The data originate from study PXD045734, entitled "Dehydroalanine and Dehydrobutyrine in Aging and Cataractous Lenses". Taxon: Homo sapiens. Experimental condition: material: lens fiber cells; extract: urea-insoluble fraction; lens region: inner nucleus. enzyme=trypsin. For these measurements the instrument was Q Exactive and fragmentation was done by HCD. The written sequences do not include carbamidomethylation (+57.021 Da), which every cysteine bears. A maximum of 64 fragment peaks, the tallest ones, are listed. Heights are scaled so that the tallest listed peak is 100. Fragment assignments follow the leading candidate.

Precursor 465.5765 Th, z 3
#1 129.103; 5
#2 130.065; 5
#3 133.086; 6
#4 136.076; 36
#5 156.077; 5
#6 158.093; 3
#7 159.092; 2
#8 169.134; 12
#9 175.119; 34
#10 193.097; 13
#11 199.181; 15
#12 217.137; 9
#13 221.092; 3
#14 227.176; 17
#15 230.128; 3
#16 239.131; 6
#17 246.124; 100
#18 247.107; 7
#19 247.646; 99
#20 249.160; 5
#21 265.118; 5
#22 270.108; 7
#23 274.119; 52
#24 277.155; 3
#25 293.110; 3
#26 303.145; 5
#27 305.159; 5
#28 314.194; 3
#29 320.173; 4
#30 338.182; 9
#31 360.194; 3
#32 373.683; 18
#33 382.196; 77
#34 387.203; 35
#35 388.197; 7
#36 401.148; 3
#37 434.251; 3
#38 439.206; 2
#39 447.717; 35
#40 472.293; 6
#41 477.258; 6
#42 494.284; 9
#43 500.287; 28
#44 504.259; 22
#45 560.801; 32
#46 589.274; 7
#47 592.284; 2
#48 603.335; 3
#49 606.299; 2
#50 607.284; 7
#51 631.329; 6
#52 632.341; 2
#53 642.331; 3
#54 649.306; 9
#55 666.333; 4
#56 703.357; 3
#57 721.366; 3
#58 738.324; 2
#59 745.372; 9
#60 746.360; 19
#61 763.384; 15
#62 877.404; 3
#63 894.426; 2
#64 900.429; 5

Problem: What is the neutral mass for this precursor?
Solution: With 1.00728 as the proton mass, (m/z − 1.00728) × 3 = 1393.708 Da.

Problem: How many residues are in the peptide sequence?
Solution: Residues: 11.

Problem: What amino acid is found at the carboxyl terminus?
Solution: Arginine [R].

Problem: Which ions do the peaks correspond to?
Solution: {"y1": 175.119, "y3": 494.284, "y3++": 247.646, "y4++": 305.159, "y5": 666.333, "y6": 763.384, "y6++": 382.196, "y7": 894.426, "y7++": 447.717, "y8++": 504.259, "y9++": 560.801, "y10++": 642.331, "y1-NH3": 158.093, "y2-NH3": 314.194, "y3-NH3": 477.258, "y3-NH3++": 239.131, "y4-NH3": 592.284, "y5-NH3": 649.306, "y6-H2O": 745.372, "y6-NH3": 746.360, "y6-NH3++": 373.683, "y7-NH3": 877.404, "y7-NH3++": 439.206, "a2": 247.107, "a3": 360.194, "int LL-CO": 199.181, "int LL": 227.176, "int YL-CO": 249.160, "int PGD": 270.108, "int YL": 277.155, "int YR": 320.173, "int MPGD": 401.148, "int PGDYR": 589.274, "imm. Y": 136.076}

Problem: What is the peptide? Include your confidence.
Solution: (-17.03)-QYLLMPGDYRR
Estimated confidence: 90%